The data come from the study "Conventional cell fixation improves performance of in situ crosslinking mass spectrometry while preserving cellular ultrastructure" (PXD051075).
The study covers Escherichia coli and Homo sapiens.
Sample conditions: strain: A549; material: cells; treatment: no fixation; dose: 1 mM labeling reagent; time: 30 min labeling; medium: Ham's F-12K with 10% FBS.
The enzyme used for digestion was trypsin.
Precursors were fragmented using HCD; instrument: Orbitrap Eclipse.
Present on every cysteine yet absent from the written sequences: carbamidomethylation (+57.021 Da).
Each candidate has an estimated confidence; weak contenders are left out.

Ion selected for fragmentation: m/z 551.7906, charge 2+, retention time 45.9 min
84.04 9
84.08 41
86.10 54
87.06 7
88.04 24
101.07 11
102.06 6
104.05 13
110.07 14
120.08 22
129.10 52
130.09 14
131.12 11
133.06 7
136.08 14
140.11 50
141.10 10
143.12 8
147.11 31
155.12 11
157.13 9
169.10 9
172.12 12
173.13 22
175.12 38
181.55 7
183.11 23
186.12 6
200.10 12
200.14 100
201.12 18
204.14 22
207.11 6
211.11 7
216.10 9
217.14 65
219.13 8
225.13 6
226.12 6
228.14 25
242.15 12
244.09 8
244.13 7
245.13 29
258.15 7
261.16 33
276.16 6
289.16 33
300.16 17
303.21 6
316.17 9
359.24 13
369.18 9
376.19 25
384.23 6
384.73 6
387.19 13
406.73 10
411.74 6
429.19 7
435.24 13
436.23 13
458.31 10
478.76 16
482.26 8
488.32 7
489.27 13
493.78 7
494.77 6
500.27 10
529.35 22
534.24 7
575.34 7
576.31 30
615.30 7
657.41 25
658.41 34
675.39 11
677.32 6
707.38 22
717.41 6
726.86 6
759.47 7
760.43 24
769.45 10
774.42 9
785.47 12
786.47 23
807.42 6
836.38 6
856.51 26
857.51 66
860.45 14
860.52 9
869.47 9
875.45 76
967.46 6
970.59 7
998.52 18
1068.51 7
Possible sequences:
1. NLDK(+56.03)SIDNK (0.90)
Mods: propionylation on K4
Neutral mass: 1101.567 Da
Peak assignments:
y1	147.11
y2	261.16
y3	376.19
y4	489.27
y5	576.31
y6	760.43
y7	875.45
y8++	494.77
b2	228.14
y1-H2O	129.10
y1-NH3	130.09
y2-NH3	244.13
b2-NH3	211.11
a1	87.06
a2	200.14
int(DK(+56.03)S-H2O)	369.18
int(DK(+56.03)S)	387.19
int(LDK(+56.03)S)	500.27
immonium K-NH3	84.08
immonium L/I	86.10
immonium D	88.04